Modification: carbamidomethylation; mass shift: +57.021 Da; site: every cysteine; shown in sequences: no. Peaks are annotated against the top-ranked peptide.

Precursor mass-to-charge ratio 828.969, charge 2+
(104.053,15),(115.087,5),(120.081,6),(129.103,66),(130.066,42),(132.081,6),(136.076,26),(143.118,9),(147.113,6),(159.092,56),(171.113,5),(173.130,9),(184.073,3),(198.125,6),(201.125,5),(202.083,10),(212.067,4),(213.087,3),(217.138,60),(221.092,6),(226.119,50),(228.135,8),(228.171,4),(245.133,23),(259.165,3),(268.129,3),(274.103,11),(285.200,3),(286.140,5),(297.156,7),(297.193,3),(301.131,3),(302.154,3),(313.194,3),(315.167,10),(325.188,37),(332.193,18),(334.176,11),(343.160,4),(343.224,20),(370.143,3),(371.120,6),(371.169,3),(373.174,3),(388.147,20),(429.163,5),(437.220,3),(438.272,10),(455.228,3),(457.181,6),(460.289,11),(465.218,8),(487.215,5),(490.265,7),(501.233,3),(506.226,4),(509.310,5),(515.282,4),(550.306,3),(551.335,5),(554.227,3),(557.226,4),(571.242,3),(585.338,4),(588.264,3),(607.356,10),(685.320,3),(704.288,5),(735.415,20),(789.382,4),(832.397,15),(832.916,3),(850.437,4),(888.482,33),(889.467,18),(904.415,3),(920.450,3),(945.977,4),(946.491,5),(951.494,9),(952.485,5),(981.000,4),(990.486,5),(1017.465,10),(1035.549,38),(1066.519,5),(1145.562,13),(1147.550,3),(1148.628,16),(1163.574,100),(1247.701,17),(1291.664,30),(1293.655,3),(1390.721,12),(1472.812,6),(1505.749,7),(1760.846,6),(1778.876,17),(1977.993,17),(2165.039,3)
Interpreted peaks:
ion	m/z
y1	147.113
y5	490.265
y9	888.482
y10	1035.549
y11	1148.628
y12	1247.701
y14	1472.812
b5	509.310
y1-H2O	129.103
y6-H2O	585.338
F immonium	120.081
Possible sequences: {"ALPQVIFPSTINATGK": "fairly high"}
Monoisotopic mass: 1655.9247 Da
Bond coverage: 7 of 15
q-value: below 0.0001
Residues the ladder does not order: A1-L2, P3-Q4, P8-I11, N12-G15
Probably mixed in: MLYGLGDGLNNWSINSADVKPDTDGAFKGQK (4+), giving b2 245.133, y3 332.193, y4 460.289, b4 465.218, y5 607.356, y7 735.415, y9 951.494, y10 1066.519, y11 1163.574, y12 1291.664, y19 1977.993

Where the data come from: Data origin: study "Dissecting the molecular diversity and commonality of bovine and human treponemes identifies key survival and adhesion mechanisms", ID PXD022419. Sample details: material: cell pellet. Proteins were proteolysed with trypsin. Data were collected on Q Exactive.